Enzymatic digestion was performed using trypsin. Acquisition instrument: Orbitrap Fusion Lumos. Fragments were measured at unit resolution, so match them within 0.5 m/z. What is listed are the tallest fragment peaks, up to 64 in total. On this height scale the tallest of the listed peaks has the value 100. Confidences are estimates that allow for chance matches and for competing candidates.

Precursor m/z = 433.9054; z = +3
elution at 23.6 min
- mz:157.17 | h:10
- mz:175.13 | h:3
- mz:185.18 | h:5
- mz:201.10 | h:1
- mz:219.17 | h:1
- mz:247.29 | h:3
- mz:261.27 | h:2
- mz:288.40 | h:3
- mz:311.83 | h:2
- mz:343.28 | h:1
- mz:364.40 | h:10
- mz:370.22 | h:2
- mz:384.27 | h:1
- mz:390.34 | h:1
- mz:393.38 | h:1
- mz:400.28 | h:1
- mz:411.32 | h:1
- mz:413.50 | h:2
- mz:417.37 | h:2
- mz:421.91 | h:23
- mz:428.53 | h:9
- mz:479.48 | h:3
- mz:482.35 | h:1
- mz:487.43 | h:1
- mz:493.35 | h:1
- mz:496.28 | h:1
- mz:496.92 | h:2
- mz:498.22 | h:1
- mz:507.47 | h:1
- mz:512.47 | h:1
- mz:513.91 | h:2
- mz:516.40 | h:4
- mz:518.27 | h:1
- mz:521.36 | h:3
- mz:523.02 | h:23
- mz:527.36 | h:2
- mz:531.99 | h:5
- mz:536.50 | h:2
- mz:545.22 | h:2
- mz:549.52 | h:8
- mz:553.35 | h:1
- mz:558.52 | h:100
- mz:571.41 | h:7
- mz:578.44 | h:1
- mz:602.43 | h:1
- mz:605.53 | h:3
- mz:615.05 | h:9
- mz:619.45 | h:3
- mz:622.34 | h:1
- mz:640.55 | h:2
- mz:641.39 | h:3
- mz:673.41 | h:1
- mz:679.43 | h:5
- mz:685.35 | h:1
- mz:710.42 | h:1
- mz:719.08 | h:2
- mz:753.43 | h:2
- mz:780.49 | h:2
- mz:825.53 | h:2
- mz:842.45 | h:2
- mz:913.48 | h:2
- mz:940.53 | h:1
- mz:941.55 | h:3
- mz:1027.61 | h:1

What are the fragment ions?
y1 +R 175.13
y5 571.41
y6++ +R 364.40
y7++ +D 421.91
y8++ +D 479.48
y9++ +S 523.02
y10++ +A 558.52
y11++ +L 615.05
b2 +AL 185.18
y10-H2O++ 549.52
a2 or y1-H2O 157.17

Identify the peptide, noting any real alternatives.
- ALASDDRPVTVR (prob. 99%)

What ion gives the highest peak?
The peak at m/z 558.52 is y10++: the last 10 residues (ASDDRPVTVR), charge 2+.

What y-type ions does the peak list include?
y1, y5, y6, y7, y8, y9, y10 and y11.

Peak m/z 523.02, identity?
It is y9++ at m/z 523.02: the last 9 residues (SDDRPVTVR), charge 2+.

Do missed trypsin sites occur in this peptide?
Missed sites: 0.